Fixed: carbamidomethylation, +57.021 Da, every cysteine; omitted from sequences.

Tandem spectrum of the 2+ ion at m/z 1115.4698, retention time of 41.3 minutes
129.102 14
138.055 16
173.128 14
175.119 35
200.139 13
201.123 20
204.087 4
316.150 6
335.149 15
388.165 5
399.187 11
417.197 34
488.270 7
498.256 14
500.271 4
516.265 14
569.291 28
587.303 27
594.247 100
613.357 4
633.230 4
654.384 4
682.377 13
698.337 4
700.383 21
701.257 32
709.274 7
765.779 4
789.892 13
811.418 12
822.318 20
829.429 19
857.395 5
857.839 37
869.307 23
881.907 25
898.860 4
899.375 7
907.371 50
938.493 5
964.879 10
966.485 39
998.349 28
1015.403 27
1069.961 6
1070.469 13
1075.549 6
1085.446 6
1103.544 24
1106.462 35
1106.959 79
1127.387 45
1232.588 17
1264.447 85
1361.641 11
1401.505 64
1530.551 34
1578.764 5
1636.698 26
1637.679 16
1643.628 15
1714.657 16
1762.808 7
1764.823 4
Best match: SLTDVALEHHEECDCVCR (very high, 99%)
Chemical formula: C88H140N28O34S3
Calculated mass: 2228.9249 Da
Precursor mass error: +0.1 ppm
Precursor neutral mass: 2228.925 Da
Order taken from the database: S1-L2
Interpreted peaks:
173.128	a2
175.119	y1
201.123	b2
316.150	internal TDV
335.149	y2
399.187	b4-H2O
417.197	b4
488.270	a5
498.256	b5-H2O
516.265	b5
569.291	b6-H2O
587.303	b6
594.247	y4
682.377	b7-H2O
700.383	b7
701.257	y10++
709.274	y5
765.779	y11++
811.418	b8-H2O
822.318	y12++
829.429	b8
857.839	y13++
869.307	y6
898.860	b15++
907.371	y14++
938.493	a9
964.879	y15++
966.485	b9
998.349	y7
1015.403	y16++
1075.549	a10
1103.544	b10
1106.462	prec-H2O++
1106.959	prec-NH3++
1127.387	y8
1232.588	b11
1264.447	y9
1361.641	b12
1401.505	y10
1530.551	y11
1636.698	b14
1643.628	y12
1714.657	y13

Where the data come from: The biological source of the sample is Homo sapiens. Conditions of this sample: method: strong cation exchange fractionation; extract: strong cation exchange peptide fraction; fraction: SCX fraction 5. Enzyme used for proteolysis: trypsin. Fragmented by HCD.